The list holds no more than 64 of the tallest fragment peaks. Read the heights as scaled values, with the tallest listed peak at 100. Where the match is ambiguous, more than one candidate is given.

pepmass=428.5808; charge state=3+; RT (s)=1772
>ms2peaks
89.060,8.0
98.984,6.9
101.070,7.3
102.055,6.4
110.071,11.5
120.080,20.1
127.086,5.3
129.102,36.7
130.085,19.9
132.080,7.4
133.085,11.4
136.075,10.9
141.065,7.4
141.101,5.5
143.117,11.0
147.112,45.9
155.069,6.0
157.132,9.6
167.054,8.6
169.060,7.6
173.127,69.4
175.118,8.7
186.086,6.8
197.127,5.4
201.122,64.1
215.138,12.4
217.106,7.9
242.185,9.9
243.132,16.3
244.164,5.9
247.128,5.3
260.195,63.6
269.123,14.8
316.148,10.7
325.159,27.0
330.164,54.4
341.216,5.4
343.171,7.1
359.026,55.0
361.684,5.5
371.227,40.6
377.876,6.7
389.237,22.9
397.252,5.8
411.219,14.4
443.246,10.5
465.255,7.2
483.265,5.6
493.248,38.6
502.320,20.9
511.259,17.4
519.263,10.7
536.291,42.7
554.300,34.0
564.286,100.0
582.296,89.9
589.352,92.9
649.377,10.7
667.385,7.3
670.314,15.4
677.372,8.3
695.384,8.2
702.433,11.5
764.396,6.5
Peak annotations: E immonium at 102.055, y1-H2O at 129.102, y1-NH3 at 130.085, y1 at 147.112, internal IS-CO at 173.127, internal IS at 201.122, internal IE-CO at 215.138, y2-H2O at 242.185, internal IE at 243.132, b4-H2O^2 at 247.128, y2 at 260.195, b2-H2O at 325.159, internal SIE at 330.164, b2 at 343.171, y3-H2O at 371.227, y3 at 389.237, internal ISIE at 443.246, a4 at 483.265, b4-H2O at 493.248, y4 at 502.320, b4 at 511.259, a5 at 554.300, b5-H2O at 564.286, b5 at 582.296, y5 at 589.352, a6 at 667.385, b6-H2O at 677.372, b6 at 695.384, y6 at 702.433, b7-H2O at 764.396
Peptide candidates:
- [Carbamidomethyl]-ERPAAISIEIK | possible
- E[Carbamidomethyl]RPAAISIEIK | unlikely

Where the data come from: The sample originates from Homo sapiens. Sample conditions: strain: HepG2; material: cell lysate; genotype: stable expression of FLAG-tagged CAD; treatment: pull-down with bait FLAG-CAD; extract: anti-FLAG M2 affinity purification, on-bead tryptic digest. Proteolytic enzyme: trypsin. Note that the data were acquired on Q Exactive with HCD fragmentation.